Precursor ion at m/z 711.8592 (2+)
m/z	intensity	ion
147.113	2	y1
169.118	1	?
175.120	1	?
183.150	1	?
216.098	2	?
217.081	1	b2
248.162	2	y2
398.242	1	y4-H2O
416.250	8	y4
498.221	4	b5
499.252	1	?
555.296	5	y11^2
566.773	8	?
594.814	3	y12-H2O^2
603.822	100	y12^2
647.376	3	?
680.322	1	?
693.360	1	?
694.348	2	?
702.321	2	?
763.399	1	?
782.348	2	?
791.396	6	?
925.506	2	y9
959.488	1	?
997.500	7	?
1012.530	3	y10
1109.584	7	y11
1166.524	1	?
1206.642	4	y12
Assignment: SEPPSSEPPVPATK
How sure: very high
Modifications: none | Error: +0.0 ppm | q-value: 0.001 | Measured neutral mass: 1421.704 Da

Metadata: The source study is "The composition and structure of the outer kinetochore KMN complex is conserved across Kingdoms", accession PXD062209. The sample comes from Arabidopsis thaliana. The sample: material: cell suspension culture; extract: GSrhino affinity purification, on-bead digest. Digested with trypsin. Instrument | Q Exactive.